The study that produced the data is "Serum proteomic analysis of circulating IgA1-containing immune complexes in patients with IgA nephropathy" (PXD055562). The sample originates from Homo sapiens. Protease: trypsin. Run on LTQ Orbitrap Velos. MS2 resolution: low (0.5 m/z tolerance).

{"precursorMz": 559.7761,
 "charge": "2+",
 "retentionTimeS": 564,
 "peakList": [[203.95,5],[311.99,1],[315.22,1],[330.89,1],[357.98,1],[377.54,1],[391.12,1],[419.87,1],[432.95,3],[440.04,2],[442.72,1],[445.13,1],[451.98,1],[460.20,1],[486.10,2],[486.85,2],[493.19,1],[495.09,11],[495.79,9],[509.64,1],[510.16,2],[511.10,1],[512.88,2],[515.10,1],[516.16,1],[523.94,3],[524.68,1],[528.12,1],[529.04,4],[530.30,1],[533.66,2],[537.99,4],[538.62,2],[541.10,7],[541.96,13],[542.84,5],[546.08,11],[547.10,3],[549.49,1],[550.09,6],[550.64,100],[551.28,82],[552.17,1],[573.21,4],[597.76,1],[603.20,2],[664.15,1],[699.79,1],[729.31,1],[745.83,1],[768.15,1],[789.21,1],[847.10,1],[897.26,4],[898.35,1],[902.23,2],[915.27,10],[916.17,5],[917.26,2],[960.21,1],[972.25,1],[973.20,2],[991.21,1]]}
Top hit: ESLQDRGEGK
Match confidence: very high
Close rivals: none close
Modifications: none
Calculated monoisotopic mass: 1117.5364 Da
Precursor error: +1.1 ppm
Explained intensity: 45%
Bond coverage: 3 of 9
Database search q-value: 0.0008
Neutral mass: 1117.538 Da
Termini: one end was not made by the enzyme
Order taken from the database: S2-D5, R6-E8, G9-K10
Interpreted peaks: 550.64 prec-H2O++, 495.09 y9++, 546.08 y5, 915.27 b8, 203.95 y2, 916.17 b8 13C, 529.04 y5-NH3, 573.21 b5, 897.26 b8-H2O, 547.10 y5 13C, 440.04 b4-H2O